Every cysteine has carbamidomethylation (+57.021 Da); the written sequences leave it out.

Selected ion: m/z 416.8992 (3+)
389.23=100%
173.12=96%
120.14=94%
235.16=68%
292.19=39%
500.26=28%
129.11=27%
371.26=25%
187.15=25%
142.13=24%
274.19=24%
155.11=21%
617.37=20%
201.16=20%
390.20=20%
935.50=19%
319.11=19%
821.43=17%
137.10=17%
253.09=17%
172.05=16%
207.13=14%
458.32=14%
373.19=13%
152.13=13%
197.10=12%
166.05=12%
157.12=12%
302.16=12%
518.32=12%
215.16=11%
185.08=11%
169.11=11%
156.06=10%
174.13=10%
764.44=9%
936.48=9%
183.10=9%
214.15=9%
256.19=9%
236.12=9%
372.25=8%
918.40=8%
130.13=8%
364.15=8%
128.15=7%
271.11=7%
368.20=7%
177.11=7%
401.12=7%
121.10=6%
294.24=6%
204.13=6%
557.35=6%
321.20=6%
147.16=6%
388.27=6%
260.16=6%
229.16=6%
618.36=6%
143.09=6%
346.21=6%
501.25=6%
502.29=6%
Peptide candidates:
- LTVNGFVEPHK(+8) (prob. 0.99)
Calculated mass: 1247.6754 Da; Bond coverage: 9 of 10; Residues the ladder does not order: L1-T2
Explained peaks:
120.14 Imm-F
137.10 y1-H2O
155.11 y1
187.15 a2
197.10 b2-H2O
215.16 b2
274.19 y2-H2O
292.19 y2
371.26 y3-H2O
389.23 y3
390.20 y3+i
500.26 y4-H2O
518.32 y4
617.37 y5
618.36 y5+i
764.44 y6
821.43 y7
935.50 y8
936.48 y8+i

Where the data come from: In terms of species, the sample is from Homo sapiens. MS instrument: Orbitrap Fusion. Expect fragment mass errors of up to 0.5 m/z.